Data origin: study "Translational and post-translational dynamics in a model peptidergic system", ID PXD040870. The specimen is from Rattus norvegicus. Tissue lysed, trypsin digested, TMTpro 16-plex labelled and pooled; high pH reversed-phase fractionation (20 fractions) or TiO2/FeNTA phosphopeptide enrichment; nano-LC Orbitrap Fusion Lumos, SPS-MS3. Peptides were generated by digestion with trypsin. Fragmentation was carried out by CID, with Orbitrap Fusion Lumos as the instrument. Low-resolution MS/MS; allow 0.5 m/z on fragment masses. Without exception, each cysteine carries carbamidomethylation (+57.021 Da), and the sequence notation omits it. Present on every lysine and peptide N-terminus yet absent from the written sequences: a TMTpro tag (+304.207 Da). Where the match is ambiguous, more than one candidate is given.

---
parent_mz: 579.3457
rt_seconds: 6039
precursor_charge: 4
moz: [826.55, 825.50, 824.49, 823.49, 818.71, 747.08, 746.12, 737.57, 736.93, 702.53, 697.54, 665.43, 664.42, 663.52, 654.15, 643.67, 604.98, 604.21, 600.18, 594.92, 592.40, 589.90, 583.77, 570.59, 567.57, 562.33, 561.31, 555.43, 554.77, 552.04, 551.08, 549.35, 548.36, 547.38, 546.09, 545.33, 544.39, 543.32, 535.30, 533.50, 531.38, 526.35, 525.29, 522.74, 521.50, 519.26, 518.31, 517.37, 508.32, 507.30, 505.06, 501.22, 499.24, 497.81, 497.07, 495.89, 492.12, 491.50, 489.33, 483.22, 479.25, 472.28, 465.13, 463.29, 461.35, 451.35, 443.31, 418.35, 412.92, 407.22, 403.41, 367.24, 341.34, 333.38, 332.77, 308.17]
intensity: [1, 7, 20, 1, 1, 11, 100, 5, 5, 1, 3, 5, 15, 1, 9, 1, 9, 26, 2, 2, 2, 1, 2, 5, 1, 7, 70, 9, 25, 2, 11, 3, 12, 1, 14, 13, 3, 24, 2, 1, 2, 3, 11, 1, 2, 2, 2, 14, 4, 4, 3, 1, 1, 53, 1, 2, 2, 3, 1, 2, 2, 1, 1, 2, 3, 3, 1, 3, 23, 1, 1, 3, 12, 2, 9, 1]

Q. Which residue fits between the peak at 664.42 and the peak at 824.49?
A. For a gap of 160.07, the match is cysteine (C) with carbamidomethylation, with residue mass 160.03.

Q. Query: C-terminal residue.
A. It is lysine (K).

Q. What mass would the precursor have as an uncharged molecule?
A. Taking the proton mass 1.00728 off the m/z and then multiplying by 4 gives 2313.354 Da.

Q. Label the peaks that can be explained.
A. 451.35 y1 | 548.36 y2 | 654.15 y9^2+ | 697.54 y10^2+ | 746.12 y11^2+ | 497.81 y11^3+ | 551.08 y12^3+ | 418.35 b1 | 517.37 b2 | 664.42 b3 | 824.49 b4 | 412.92 b4^2+ | 531.38 y2-NH3 | 554.77 y7^2+ or b7^2+ | 604.21 b8^2+ or y8^2+ | 518.31 b2 isotope | 549.35 y2 isotope | 665.43 b3 isotope | 825.50 b4 isotope

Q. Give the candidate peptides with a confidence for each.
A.
1) IVFCPSVVPVNHLPK, high

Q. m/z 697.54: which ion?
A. The peak at m/z 697.54 is the ion y10^2+, which here means the last 10 residues (SVVPVNHLPK), charge 2+.